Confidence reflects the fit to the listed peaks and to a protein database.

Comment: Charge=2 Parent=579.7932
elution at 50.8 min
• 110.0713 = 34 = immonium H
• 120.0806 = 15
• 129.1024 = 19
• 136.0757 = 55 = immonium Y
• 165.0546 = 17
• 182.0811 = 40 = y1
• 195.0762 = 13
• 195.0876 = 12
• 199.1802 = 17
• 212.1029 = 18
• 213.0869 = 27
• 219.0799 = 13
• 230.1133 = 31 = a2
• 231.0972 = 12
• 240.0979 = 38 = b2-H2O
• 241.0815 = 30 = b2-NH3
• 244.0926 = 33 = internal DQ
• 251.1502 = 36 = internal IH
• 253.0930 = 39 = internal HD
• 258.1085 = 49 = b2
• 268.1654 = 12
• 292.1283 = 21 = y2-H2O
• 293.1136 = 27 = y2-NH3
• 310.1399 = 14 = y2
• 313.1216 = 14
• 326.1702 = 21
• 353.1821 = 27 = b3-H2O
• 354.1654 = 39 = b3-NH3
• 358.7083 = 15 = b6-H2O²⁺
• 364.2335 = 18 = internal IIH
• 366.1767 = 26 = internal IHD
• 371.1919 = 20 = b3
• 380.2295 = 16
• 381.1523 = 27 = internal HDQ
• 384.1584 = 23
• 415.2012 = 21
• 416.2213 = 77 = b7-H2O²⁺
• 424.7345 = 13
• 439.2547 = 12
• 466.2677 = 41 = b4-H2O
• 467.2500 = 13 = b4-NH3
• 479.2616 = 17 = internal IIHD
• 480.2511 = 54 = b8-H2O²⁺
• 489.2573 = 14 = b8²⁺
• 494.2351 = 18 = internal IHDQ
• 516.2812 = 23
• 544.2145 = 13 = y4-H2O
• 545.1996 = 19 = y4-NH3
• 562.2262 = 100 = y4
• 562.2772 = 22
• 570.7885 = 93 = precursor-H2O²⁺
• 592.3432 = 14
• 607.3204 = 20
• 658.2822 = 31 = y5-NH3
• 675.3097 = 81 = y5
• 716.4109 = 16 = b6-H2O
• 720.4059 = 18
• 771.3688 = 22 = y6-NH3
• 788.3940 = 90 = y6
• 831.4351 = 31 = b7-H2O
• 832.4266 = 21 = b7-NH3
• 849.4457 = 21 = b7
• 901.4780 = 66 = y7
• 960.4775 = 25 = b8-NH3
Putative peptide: QEIIIHDQY - very strong, 99%
Mods: none | Formula: C52H79N13O17 | Precursor mass error: +0.1 ppm | Explained intensity: 79% | Bond coverage: 6 of 8 | Protein's organism: Homo sapiens

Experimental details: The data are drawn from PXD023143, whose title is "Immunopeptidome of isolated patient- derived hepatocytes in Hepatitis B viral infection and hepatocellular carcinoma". Material from Homo sapiens was analysed. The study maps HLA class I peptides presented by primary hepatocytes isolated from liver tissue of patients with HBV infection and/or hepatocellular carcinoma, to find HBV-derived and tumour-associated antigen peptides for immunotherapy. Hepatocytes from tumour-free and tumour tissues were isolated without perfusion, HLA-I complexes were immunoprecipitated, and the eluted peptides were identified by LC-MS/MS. Conditions of this sample: extract: HLA-I bound peptides (immunoprecipitation). Peptides analyzed as is, no protease digest. Tandem mass spectra were obtained on Orbitrap Fusion Lumos by means of HCD fragmentation.